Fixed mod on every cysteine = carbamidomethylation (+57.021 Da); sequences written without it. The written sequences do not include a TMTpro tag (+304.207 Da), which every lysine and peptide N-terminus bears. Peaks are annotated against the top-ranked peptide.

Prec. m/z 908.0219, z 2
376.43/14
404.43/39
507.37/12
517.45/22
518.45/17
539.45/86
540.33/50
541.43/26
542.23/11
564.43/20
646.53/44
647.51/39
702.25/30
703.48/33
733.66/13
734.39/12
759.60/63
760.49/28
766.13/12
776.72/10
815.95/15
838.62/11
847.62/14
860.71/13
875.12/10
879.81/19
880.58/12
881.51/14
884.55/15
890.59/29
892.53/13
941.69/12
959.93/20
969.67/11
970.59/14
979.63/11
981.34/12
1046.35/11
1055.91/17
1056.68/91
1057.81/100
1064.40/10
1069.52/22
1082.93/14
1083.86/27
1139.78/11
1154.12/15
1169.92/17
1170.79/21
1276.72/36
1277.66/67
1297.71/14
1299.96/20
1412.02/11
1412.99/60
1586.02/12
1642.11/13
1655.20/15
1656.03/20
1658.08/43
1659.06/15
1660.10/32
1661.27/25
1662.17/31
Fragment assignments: 507.37 -> y4, 1056.68 -> y9, 404.43 -> b1, 517.45 -> b2, 646.53 -> b3, 759.60 -> b4, 969.67 -> b6, 1082.93 -> b7, 838.62 -> b5-18, 376.43 -> a1, 760.49 -> b4 isotope
Peptide: VLEIPLLPENSMR, 99%
Mods: only the fixed ones; Chemical formula: C75[13C]7H140N18[15N]2O23S; Theoretical neutral mass: 1814.0296 Da; Bonds covered: 7 of 12; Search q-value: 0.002; From protein: Nuclear factor of activated T-cells, cytoplasmic 1 (NFATC1, O95644); Organism: Homo sapiens; Observed mass: 1814.029 Da; Order not shown by the fragments: P5-L6, P8-E9, N10-R13

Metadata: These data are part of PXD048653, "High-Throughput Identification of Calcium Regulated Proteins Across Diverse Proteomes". Sampled organism(s): Homo sapiens. Proteome integral solubility alteration (PISA) thermal stability assays were used to find proteins whose thermostability changes with calcium, across human cell lysate, yeast lysate and mouse mitochondria. In these runs, HEK293T lysates treated with EGTA, calcium, magnesium or calcium plus magnesium were heated over a 42-62 °C gradient, and the soluble fractions were TMTpro-multiplexed and fractionated. The sample: strain: HEK293T; material: cell lysate, soluble fraction after heating; treatment: thermal gradient 42-62 °C (PISA). Digestion: trypsin. Peptides were fragmented with CID and the spectra were recorded on Orbitrap Eclipse. Fragment m/z values are accurate only to about 0.5.